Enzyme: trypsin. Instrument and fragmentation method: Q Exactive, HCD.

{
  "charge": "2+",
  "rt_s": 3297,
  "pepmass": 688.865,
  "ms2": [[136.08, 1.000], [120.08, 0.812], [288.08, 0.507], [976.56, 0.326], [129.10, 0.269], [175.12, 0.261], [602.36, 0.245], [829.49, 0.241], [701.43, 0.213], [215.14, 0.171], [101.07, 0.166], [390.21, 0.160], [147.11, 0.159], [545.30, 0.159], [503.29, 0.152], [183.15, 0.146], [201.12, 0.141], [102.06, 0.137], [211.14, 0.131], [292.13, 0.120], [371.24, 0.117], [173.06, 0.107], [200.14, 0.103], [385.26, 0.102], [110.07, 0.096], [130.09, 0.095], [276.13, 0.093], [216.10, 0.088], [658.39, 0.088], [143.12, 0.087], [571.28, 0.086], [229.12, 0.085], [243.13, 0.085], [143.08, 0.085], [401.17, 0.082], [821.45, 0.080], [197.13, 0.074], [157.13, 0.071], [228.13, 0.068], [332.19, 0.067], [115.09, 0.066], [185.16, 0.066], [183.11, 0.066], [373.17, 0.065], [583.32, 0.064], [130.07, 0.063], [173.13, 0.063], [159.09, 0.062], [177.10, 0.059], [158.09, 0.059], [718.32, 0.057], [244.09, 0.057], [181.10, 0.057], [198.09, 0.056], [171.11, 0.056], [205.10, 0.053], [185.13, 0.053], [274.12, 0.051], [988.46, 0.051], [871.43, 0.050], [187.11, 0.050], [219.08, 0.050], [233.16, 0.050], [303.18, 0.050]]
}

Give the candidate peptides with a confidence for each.
DGDIFQVVLSQR, 99%

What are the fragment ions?
120.08 -> imm. F; 288.08 -> b3; 976.56 -> y8; 175.12 -> y1; 602.36 -> y5; 829.49 -> y7; 701.43 -> y6; 101.07 -> imm. Q; 390.21 -> y3; 503.29 -> y4; 173.06 -> b2; 401.17 -> b4; 373.17 -> a4; 158.09 -> y1-NH3; 303.18 -> y2

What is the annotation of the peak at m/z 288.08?
m/z 288.08 represents b3, namely the first 3 residues (DGD), charge 1+.